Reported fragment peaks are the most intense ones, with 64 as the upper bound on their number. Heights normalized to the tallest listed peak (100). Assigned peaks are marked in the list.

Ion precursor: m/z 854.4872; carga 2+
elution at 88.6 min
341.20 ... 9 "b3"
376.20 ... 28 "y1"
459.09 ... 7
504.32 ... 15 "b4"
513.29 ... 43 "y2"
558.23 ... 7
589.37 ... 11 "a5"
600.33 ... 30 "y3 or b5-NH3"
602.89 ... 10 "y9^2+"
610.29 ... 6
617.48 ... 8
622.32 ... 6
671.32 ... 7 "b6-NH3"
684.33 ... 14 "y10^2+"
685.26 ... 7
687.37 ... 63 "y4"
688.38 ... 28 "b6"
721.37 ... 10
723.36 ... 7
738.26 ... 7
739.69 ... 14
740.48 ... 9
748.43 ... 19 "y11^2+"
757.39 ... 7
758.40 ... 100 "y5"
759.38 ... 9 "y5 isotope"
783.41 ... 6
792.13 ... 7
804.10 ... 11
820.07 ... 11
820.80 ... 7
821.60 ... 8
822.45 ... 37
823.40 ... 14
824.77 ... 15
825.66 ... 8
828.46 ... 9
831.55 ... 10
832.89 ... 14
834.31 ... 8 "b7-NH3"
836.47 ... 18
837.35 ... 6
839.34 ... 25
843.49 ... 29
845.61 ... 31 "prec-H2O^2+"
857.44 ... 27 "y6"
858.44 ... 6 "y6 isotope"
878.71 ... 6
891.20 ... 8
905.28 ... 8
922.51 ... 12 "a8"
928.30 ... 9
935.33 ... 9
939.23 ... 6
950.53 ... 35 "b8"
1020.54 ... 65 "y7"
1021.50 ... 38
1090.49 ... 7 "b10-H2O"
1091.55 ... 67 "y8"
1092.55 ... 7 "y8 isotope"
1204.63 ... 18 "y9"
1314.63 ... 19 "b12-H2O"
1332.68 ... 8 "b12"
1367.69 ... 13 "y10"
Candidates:
- VIQYLAYVASSHK[TMT6plex] (prob. 99%)
Chemical formula: C77[13C]4H127N18[15N]O21 | Calculated monoisotopic mass: 1706.9558 Da | Mass error: +2.3 ppm | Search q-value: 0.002 | Neutral mass: 1706.960 Da | Residues the ladder does not order: V1-I2

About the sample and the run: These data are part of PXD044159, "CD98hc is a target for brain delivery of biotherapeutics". Sample species: Homo sapiens. Protein digestion was performed with trypsin. Instrument: Orbitrap Fusion (fragmentation by CID). Fragments were measured at unit resolution, so match them within 0.5 m/z.